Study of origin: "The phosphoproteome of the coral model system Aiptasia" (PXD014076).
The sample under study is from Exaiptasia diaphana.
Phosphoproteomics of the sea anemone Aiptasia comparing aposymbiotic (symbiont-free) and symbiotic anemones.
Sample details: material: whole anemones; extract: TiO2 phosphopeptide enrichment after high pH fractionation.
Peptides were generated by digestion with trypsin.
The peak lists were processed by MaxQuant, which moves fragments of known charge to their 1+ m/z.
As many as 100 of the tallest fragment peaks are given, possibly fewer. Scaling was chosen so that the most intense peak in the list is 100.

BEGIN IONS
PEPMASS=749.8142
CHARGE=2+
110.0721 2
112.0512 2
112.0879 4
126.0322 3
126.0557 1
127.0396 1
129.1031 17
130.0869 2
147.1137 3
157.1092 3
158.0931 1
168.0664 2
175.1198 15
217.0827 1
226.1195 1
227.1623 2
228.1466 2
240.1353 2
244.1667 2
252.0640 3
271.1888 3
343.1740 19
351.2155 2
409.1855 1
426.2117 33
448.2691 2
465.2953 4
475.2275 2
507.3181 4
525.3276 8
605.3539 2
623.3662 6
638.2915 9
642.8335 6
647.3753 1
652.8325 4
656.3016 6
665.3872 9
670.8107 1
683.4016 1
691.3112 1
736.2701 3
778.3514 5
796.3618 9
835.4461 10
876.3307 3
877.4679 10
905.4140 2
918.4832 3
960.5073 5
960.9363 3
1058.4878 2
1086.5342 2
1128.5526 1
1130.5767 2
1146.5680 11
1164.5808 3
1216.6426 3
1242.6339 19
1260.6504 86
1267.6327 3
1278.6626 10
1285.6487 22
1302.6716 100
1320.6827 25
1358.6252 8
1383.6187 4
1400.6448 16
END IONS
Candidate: RADT[Phospho]PDAS[Phospho]PPRR
Confidence in the match: confident
PTMs: phosphorylation on T4 and phosphorylation on S8 | Elemental formula: C54H93N21O25P2 | Backbone bonds with an ion: 5 of 11 | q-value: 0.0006 | Protein: BUD13 homolog (A0A913YMD0) | Taxon: Exaiptasia diaphana | Neutral mass: 1497.614 Da
Peak identities:
112.0879 immonium R-NH3
157.1092 y1-H2O+
158.0931 y1-NH3+
175.1198 y1+
228.1466 b2+
343.1740 b3+
351.2155 int PPR
426.2117 b4-H3PO4+
507.3181 y4-H2O+
525.3276 y4+
638.2915 b6-H3PO4+
665.3872 y6-H3PO4+
736.2701 b6+
876.3307 b8-H3PO4+
877.4679 y8-H3PO4+
1058.4878 y9-H3PO4+